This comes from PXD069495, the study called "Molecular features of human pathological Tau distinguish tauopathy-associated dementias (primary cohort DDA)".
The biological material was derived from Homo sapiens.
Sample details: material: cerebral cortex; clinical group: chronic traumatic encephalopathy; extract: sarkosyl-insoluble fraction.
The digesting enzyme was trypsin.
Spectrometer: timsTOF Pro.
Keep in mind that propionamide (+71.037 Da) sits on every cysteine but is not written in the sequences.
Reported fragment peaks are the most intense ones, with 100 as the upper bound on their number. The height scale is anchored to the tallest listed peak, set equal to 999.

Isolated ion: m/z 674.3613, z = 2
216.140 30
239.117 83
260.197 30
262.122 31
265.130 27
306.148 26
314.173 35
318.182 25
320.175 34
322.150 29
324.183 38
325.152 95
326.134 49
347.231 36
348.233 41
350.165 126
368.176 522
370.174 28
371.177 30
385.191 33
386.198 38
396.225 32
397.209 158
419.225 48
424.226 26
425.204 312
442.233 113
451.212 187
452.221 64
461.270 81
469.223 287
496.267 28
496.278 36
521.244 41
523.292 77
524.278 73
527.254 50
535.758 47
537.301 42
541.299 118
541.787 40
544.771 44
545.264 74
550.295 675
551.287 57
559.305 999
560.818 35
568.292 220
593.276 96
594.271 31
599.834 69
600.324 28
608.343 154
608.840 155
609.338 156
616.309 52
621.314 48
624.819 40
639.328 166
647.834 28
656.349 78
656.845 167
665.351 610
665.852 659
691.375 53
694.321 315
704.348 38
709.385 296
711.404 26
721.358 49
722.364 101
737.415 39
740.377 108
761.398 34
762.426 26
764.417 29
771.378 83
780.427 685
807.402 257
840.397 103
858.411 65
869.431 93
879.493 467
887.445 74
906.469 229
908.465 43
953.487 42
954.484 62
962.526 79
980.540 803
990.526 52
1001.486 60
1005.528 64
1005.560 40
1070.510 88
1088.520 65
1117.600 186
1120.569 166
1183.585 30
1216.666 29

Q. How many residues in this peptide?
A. The peptide is 12 residues long.

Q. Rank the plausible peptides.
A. QVDVVITCTGNK (90%)

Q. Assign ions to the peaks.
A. {"318.182": "y3", "419.225": "y4", "593.276": "y5", "694.321": "y6", "807.402": "y7", "906.469": "y8", "1005.528": "y9", "1120.569": "y10", "442.233": "b4", "541.299": "b5", "325.152": "b3-H2O", "326.134": "b3-NH3", "424.226": "b4-H2O", "425.204": "b4-NH3", "523.292": "b5-H2O", "524.278": "b5-NH3", "737.415": "b7-H2O", "1070.510": "b10-NH3", "1183.585": "b11-H2O", "665.351": "p-H2O(2+)", "314.173": "int. VDV", "665.852": "p-H2O(2+) 13C"}